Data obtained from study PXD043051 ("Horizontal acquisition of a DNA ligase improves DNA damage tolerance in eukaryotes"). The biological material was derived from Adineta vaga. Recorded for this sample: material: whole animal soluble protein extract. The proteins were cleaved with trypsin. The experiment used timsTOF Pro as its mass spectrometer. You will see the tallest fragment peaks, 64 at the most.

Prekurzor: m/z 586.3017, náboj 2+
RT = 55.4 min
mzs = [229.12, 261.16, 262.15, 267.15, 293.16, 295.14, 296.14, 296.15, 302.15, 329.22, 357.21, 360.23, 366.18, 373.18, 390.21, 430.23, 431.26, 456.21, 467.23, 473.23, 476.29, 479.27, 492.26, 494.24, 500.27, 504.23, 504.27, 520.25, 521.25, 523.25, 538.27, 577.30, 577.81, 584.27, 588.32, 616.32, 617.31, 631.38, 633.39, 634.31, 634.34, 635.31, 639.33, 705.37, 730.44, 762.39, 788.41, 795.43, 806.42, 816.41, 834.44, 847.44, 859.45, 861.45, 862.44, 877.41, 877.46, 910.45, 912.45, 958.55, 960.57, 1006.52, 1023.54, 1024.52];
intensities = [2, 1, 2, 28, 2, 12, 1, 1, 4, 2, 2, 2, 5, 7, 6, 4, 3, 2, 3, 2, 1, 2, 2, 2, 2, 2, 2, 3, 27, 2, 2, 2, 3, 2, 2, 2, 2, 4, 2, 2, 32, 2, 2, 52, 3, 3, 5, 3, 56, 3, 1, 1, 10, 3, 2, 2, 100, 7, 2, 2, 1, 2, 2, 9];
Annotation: 267.15 = a2+, 295.14 = b2+, 357.21 = internal-ATAL, 366.18 = b3+, 373.18 = y3-NH3+, 390.21 = y3+, 430.23 = y8-H2O++, 467.23 = b4+, 520.25 = b5-H2O+, 521.25 = y4+, 538.27 = b5+, 577.30 = prec-H2O++, 616.32 = y5-H2O+, 617.31 = y5-NH3+, 634.34 = y5+, 705.37 = y6+, 788.41 = y7-H2O+, 806.42 = y7+, 859.45 = y8-H2O+, 877.46 = y8+, 910.45 = b8+, 1006.52 = y9-H2O+, 1024.52 = y9+
Possible identities:
1) FFATALMQSR: very strong, 99%
Molecular formula: C53H82N14O14S; Calculated mass: 1170.5856 Da; Precursor mass error: +2.8 ppm; Bonds covered: 8 of 9; Neutral mass: 1170.589 Da
Apparently also in the isolation window: VLEVVSIAVNK (2+), giving 360.23 = y3+, 431.26 = y4+, 631.38 = y6+, 730.44 = y7+